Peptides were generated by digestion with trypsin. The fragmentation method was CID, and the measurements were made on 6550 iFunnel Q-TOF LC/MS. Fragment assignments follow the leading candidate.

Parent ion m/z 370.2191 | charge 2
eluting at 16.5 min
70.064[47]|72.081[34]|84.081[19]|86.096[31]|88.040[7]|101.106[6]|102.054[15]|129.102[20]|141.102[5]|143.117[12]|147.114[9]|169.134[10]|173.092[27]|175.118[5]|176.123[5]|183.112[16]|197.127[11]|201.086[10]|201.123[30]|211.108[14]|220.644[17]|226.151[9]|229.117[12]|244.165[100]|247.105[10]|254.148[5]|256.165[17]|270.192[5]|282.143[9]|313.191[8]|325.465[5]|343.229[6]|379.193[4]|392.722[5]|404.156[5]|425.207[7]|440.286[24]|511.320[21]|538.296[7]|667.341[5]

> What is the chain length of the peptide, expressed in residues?
7 residues long.

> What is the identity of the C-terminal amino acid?
That is lysine (K).

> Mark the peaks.
147.114: y1 +K
244.165: y2 +P
343.229: y3 +V
440.286: y4 +P
220.644: y4 2+
511.320: y5 +A
256.165: y5 2+
229.117: b2 +EV
129.102: y1-H2O
211.108: b2-H2O
282.143: b3-H2O
379.193: b4-H2O
102.054: a1
201.123: a2
169.134: int(PV-CO)
197.127: int(PV)
70.064: imm. P
72.081: imm. V
84.081: imm. K-NH3
101.106: imm. K

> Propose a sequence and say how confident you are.
EVAPVPK
Certainty: 99%

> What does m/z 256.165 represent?
The identity of the m/z 256.165 peak is y5 2+: the last 5 residues (APVPK), charge 2+.